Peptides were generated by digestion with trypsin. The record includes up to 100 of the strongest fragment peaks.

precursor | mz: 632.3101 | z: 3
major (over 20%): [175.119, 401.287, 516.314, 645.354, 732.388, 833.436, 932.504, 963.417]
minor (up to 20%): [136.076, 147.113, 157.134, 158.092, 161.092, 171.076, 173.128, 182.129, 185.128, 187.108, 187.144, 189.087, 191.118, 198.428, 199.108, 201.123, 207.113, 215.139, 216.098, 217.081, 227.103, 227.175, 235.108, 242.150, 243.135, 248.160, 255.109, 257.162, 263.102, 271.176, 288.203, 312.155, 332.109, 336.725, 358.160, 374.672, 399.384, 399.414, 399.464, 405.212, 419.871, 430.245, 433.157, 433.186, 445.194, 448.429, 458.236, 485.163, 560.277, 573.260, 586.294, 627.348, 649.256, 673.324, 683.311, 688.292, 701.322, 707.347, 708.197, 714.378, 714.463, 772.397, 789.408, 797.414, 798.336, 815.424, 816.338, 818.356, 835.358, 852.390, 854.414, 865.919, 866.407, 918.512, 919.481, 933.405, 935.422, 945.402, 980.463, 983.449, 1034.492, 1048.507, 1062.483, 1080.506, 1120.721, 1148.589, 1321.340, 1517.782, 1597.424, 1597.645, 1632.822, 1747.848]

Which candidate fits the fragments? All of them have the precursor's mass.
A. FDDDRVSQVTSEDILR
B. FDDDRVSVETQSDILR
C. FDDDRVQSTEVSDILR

Answer: A
Matched b and y ions stand at 16 for A, 11 for B and 12 for C.

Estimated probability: 99%
Annotation:
y1 175.119
y2 288.203
y3 401.287
y4 516.314
y5 645.354
y6 732.388
y7 833.436
y8 932.504
y13 1517.782
y14 1632.822
y15 1747.848
b2 263.102
b5 649.256
b7 835.358
b8 963.417
b9 1062.483
y1-NH3 158.092
y2-NH3 271.176
y5-H2O 627.348
y6-H2O 714.378
y7-H2O 815.424
y15-NH3++ 865.919
b8-H2O 945.402
b10-H2O++ 573.260
b15-NH3++ 852.390
a2 235.108
a8 935.422
a9 1034.492
int. TS-CO 161.092
int. TS-H2O 171.076
int. VT-CO 173.128
int. VS 187.108
int. TS 189.087
int. VT 201.123
int. SQ 216.098
int. SE 217.081
int. IL 227.175
int. SED 332.109
int. EDI 358.160
int. TSED 433.157
int. SEDI 445.194
int. DRVS 458.236